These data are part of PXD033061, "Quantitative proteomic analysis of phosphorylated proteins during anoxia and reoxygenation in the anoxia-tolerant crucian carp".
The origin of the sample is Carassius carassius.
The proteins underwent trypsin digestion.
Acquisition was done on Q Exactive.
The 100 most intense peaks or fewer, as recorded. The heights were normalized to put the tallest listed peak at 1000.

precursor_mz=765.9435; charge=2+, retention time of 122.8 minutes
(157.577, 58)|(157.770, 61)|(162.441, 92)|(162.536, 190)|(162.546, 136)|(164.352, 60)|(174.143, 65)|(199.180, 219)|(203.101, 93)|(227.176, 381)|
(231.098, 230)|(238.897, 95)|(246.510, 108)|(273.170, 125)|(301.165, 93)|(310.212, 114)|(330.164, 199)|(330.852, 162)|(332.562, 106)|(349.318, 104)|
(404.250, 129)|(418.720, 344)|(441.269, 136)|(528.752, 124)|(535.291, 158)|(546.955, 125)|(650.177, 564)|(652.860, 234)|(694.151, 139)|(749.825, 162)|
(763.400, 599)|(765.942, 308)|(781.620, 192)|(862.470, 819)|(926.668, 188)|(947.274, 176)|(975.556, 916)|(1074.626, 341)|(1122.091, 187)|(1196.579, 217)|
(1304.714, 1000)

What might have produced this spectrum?
LITEVLVEVMKEK (0.99)

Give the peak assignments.
- a2, 199.180
- internal TE-CO, 203.101
- b2, 227.176
- internal TE, 231.098
- b3-H2O, 310.212
- internal TEV, 330.164
- y3, 404.250
- internal EVLV, 441.269
- y4, 535.291
- y11++, 652.860
- y6, 763.400
- precursor++, 765.942
- y7, 862.470
- y8, 975.556
- y9, 1074.626
- y11, 1304.714